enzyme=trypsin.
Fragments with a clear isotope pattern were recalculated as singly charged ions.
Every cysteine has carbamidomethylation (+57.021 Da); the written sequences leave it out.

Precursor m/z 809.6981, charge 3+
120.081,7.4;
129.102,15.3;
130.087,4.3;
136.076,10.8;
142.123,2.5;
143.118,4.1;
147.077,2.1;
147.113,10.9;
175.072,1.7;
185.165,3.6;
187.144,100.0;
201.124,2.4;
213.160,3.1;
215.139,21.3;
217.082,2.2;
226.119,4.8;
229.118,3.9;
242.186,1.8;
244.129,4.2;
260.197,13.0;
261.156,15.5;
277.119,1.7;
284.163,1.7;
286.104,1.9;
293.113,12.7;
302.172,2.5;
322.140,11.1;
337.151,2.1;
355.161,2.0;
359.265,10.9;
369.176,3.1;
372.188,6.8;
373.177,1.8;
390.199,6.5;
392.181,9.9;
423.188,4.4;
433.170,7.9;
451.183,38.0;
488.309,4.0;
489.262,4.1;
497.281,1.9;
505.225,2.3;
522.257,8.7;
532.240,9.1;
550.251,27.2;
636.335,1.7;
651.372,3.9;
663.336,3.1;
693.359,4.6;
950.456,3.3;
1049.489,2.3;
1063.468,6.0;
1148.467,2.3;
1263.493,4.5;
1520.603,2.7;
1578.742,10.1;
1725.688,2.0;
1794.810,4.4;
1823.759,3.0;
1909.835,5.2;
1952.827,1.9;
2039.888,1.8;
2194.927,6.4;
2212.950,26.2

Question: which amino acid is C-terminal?
Lysine (K).

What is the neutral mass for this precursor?
Neutral mass: 2426.072 Da; formula: (m/z − 1.00728) × 3.

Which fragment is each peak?
147.11: y1 +K, 261.16: y2 +N, 390.20: y3 +E, 489.26: y4 +V, 636.34: y5 +F, 693.36: y6 +G, 950.46: y8 +EQ, 1578.74: y13, 1794.81: y15 +TD, 1909.84: y16 +D, 1063.47: y18^2 +SE, 2212.95: y19 +S, 215.14: b2 +TL, 302.17: b3 +S, 129.10: y1-18, 130.09: y1-17, 244.13: y2-17, 372.19: y3-18, 373.18: y3-17, 2194.93: y19-18, 284.16: b3-18, 187.14: a2, 147.08: SS-28 internal, 175.07: SS internal, 201.12: LS internal, 217.08: SE internal, 229.12: DL internal, 120.08: F immonium

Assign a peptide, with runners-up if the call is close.
* TLSSEDTDLREDDEQGFVENK, almost certain

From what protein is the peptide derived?
Pre-mRNA cleavage complex 2 protein Pcf11 isoform X1 (LOC118270924, A0A9R0D747, Spodoptera frugiperda), residues 688 to 708 (not unique: other genes encoding it, 1).

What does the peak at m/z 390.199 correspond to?
m/z 390.199 represents y3, namely the last 3 residues (ENK), charge 1+.

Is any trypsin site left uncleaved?
missed=1; after R10.

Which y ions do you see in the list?
y1, y2, y3, y4, y5, y6, y8, y13, y15, y16, y18 and y19.